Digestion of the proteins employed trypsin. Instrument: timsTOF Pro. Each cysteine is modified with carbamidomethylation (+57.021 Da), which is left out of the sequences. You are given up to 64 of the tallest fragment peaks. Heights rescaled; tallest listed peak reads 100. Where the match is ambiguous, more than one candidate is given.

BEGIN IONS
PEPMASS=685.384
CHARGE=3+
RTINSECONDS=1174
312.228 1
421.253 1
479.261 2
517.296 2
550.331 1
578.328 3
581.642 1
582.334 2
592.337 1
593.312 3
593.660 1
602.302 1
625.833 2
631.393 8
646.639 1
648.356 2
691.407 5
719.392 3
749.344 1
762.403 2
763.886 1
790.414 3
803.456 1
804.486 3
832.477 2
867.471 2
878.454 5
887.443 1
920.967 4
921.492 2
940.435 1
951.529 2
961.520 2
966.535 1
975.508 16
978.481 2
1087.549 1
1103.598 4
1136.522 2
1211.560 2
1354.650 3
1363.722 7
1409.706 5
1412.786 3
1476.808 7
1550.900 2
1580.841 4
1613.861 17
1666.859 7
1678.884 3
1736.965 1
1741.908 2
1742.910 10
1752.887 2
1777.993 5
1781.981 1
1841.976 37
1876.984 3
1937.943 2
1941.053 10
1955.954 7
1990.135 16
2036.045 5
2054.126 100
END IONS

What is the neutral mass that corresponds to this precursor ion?
Result 2053.130 Da; calc: (m/z − 1.00728) × 3.

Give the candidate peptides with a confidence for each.
IVVEHIIM(ox)KPSCPLFVR
Match confidence: firm

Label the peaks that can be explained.
  2054.126 precursor
  1841.976 y15
  1613.861 y13
  975.508 y8
  1941.053 y16
  1742.910 y14
  631.393 y5
  1363.722 y11
  1476.808 y12
  878.454 y7
  691.407 b6
  1103.598 y9
  578.328 b5
  479.261 int(VEHI)
  951.529 b8
  921.492 y15^2+
  550.331 a5
  312.228 b3
  421.253 y3
  581.642 y14^3+